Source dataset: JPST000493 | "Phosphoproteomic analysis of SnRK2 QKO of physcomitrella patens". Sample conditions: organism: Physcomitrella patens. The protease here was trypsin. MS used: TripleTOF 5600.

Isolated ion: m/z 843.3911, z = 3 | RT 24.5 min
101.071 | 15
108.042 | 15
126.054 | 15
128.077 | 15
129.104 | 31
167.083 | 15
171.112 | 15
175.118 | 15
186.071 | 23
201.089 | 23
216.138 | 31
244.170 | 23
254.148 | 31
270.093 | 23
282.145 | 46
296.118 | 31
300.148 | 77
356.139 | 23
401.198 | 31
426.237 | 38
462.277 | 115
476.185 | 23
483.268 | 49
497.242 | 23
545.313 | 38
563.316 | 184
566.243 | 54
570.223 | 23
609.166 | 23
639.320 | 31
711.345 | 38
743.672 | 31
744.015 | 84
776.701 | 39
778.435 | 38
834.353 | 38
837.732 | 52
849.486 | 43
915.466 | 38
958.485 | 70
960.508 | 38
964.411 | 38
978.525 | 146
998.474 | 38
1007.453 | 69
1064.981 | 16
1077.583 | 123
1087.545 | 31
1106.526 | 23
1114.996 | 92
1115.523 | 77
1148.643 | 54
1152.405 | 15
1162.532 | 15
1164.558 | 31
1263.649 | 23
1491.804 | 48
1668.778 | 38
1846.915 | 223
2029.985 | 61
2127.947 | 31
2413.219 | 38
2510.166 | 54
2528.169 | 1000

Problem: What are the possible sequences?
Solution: EAVTNS[Phospho]PEEGTANAVEASKPFTAK, probability 98%

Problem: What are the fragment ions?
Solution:
b2	201.089
b3-H2O	282.145
b4	401.198
b5-H2O	497.242
y5-H2O	545.313
y5	563.316
y21^3+	743.672
y7	778.435
y8	849.486
y18-NH3^2+	915.466
y19-H3PO4^2+	958.485
y9-H2O	960.508
y9	978.525
y19-H2O^2+	998.474
y19^2+	1007.453
y10	1077.583
y21^2+	1114.996
y11	1148.643
y22^2+	1164.558
y15	1491.804
y18	1846.915
y20-H3PO4	2029.985
y20	2127.947